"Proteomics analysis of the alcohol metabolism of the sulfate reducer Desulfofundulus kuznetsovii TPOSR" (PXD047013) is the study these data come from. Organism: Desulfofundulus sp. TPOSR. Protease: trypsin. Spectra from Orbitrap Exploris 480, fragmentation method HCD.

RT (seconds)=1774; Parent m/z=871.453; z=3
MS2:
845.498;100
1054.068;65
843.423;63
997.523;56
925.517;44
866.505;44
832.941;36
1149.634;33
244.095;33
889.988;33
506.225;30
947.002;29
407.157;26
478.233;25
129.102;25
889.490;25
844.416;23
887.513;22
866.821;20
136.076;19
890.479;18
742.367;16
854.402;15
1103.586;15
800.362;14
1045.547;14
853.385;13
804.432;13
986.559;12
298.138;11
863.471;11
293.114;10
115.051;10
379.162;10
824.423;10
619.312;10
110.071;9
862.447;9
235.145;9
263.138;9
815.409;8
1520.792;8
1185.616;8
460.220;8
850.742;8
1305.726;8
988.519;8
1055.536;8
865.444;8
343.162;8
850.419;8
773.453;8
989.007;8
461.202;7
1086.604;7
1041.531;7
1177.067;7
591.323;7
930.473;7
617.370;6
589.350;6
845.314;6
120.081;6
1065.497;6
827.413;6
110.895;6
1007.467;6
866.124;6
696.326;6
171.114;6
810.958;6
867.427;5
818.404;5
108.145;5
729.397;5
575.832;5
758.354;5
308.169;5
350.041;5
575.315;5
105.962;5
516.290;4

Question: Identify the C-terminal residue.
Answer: That is lysine (K).

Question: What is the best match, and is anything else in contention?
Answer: GGEYVITDLGSTNGVYVNGVRVNTK, confident, 99%

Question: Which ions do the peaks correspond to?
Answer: 1054.07 = y20(2+); 997.52 = y19(2+); 832.94 = y16(2+); 1149.63 = y10; 244.10 = b3; 889.99 = y17(2+) M+1; 506.23 = b5; 947.00 = y18(2+); 407.16 = b4; 478.23 = a5; 129.10 = y1-H2O; 889.49 = y17(2+); 887.51 = y8; 136.08 = Y immonium; 1103.59 = y21(2+); 1045.55 = y20-NH3(2+); 804.43 = y15(2+); 986.56 = y9; 293.11 = EY internal; 115.05 = b2; 379.16 = a4; 824.42 = y16-NH3(2+); 619.31 = b6; 235.15 = YV-CO internal; 263.14 = YV internal; 1520.79 = y14; 1305.73 = y12; 988.52 = y19-H2O(2+); 865.44 = precursor-H2O(3+); 773.45 = y7; 989.01 = y19-NH3(2+); 930.47 = b9-H2O; 617.37 = y5; 171.11 = LG internal; 575.32 = y10(2+)

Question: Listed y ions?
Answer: y5, y7, y8, y9, y10, y12, y14, y15, y16, y17, y18, y19, y20 and y21.